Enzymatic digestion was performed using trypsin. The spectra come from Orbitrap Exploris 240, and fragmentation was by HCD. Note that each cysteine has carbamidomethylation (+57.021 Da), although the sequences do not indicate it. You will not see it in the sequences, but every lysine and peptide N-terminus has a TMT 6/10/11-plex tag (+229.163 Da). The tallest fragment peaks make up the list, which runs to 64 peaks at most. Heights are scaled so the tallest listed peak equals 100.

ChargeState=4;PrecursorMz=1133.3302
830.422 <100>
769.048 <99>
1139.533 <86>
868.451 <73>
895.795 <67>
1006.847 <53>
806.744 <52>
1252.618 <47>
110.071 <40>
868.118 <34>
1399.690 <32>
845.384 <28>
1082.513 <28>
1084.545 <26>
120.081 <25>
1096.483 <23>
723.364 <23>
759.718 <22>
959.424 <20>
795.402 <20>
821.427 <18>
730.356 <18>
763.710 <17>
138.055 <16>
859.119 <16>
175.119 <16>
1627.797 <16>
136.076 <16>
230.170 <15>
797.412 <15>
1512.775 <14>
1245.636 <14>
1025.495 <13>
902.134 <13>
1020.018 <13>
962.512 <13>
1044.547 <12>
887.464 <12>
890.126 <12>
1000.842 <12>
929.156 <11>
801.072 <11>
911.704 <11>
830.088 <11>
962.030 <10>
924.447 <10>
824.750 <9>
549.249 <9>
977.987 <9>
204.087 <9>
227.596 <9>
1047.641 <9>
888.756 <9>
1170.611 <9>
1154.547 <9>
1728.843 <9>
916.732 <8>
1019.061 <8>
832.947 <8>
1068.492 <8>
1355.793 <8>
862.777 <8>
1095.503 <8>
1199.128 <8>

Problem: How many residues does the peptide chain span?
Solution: 37 residues long.

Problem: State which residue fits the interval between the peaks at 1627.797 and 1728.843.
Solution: Observed difference: 101.046. Matching residue: threonine (T). Residue mass: 101.048.

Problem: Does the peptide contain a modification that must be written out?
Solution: None.

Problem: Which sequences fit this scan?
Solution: GAQEDDNHPLKNNFEHLAITVTDLFIGGTESMSTTLR
Probability: 99%

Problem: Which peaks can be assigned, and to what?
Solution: y1 = 175.119, y7 = 795.402, y8 = 924.447, y9 = 1025.495, y10 = 1082.513, y11 = 1139.533, y12 = 1252.618, y13 = 1399.690, y14 = 1512.775, y15 = 1627.797, y16 = 1728.843, b5 = 730.356, b6 = 845.384, b7 = 959.424, b8 = 1096.483, b14++ = 1020.018, b15++ = 1084.545, b15+++ = 723.364, b16+++ = 769.048, b17+++ = 806.744, b18+++ = 830.422, b19+++ = 868.118, b23+++ = 1006.847, b24+++ = 1044.547, a8 = 1068.492, imm H = 110.071, imm F = 120.081, cleaved tag = 230.170, b19+++ 13C = 868.451

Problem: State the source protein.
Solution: Cytochrome P450 2C54 (Cyp2c54, Q6XVG2), residues 271 to 307.

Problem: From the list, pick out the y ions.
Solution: y1, y7, y8, y9, y10, y11, y12, y13, y14, y15 and y16.

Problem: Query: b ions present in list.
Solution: b5, b6, b7, b8, b14, b15, b16, b17, b18, b19, b23 and b24.

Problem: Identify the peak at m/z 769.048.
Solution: The m/z 769.048 peak is b16+++, meaning the first 16 residues (GAQEDDNHPLKNNFEH), charge 3+.